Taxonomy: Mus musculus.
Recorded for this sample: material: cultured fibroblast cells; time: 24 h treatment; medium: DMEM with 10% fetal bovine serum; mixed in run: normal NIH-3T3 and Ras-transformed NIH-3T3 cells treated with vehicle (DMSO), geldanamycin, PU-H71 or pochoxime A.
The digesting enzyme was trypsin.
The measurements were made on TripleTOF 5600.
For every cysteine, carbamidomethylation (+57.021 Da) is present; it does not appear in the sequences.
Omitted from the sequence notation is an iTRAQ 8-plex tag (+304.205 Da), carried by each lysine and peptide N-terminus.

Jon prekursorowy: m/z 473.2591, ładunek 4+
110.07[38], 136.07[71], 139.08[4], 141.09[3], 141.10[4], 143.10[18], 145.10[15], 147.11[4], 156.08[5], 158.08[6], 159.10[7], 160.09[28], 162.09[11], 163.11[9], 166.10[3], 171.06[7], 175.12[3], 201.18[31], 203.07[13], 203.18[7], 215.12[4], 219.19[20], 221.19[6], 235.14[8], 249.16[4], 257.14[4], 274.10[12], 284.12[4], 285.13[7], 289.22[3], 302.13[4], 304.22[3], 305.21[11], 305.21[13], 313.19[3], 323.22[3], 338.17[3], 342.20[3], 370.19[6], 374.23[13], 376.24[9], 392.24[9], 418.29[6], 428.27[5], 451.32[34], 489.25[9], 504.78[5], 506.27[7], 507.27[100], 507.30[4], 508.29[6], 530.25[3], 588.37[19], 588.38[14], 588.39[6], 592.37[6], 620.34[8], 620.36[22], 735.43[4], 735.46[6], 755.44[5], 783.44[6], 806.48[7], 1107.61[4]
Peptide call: SDLYVSDAFHK 0.99
Modified residues: only the fixed ones
Monoisotopic mass: 1889.0144 Da
Matched intensity: 51%
Bonds covered: 9 of 10
Protein: Antithrombin-III (SERPINC1, P41361)
Species: Bos taurus
Stretches of unproven order: S6-D7
Ions assigned: 110.07 = immonium H; 136.07 = immonium Y; 203.07 = int SD; 274.10 = int SDA; 285.13 = int FH; 305.21 = cleaved tag; 392.24 = b1; 451.32 = y1; 489.25 = b2-H2O; 504.78 = y6 2+; 507.27 = b2; 588.38 = y2; 592.37 = a3; 620.36 = b3; 735.43 = y3; 806.48 = y4; 1107.61 = y7